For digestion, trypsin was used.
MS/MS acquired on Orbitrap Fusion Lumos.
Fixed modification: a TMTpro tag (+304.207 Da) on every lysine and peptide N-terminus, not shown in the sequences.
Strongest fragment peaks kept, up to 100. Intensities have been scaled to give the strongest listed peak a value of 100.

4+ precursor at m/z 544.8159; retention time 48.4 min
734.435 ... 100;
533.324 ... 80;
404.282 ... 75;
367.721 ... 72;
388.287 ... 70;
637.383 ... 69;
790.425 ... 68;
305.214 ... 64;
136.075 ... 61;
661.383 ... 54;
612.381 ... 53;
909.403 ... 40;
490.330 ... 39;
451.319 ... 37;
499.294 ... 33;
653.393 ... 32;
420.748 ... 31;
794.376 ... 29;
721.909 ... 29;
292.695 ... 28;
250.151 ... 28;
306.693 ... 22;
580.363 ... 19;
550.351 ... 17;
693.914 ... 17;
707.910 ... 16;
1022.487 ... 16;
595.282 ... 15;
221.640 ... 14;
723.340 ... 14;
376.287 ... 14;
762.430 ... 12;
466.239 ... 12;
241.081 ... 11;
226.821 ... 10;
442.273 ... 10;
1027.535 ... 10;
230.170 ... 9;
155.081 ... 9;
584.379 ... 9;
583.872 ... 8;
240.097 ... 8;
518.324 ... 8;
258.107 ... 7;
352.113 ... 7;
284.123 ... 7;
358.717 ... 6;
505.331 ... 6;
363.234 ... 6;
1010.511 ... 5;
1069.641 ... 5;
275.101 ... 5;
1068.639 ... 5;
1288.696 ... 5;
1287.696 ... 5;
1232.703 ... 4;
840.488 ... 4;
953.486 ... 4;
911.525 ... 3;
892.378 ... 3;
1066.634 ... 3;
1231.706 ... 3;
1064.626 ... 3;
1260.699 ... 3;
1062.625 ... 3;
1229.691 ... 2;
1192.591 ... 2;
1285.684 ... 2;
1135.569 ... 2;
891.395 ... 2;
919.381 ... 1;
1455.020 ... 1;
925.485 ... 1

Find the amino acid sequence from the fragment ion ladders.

Neutral mass 2175.234 Da (precursor m/z 544.8159, 4+).

Reading from the C-terminal end, the y series starts at water plus a proton (19.018):
y1 451.319: +432.301 = K(+304.21)
y2 580.363: +129.044 = E
y3 637.383: +57.020 = G
y4 734.435: +97.052 = P
What remains between the final y ion and the whole peptide (MH+)? 1441.81 = an unresolved gap

The b series is read from the N-terminus and starts from a proton (1.007):
b1 404.282: +403.275 = V with the terminal +304.21
b2 533.324: +129.042 = E
b3 661.383: +128.059 = Q
b4 790.425: +129.042 = E
b5 953.486: +163.061 = Y
b6 1010.511: +57.025 = G

Given the precursor mass, the b ion at 1010.511 and the y ion at 734.435 break bonds that are 432.30 apart: K(+304.21)

The peptide VEQEYGKPGEK is the match, with a theoretical mass of 2175.236 Da.

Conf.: very high
Annotated peaks: {"451.319": "y1", "580.363": "y2", "637.383": "y3", "734.435": "y4", "367.721": "y4(2+)", "583.872": "y5(2+)", "612.381": "y6(2+)", "693.914": "y7(2+)", "404.282": "b1", "533.324": "b2", "661.383": "b3", "790.425": "b4", "953.486": "b5", "1010.511": "b6", "721.909": "b7(2+)", "358.717": "y4-H2O(2+)", "376.287": "a1", "505.331": "a2", "762.430": "a4", "155.081": "internal PG", "240.097": "internal EQ-H2O", "258.107": "internal EQ", "284.123": "internal PGE", "490.330": "internal GK", "653.393": "internal YGK", "136.075": "immonium Y", "305.214": "cleaved tag", "584.379": "y5(2+) isotope"}
Further peaks fit a co-eluting peptide: HGLLDAQEYQR, charge 3, m/z 545.29; its peaks: y3 466.239, b2 499.294, y4 595.282, y5 723.340, y6 794.376, b5 840.488, y7 909.403, b6 911.525, y8 1022.487, y9 1135.569, y10 1192.591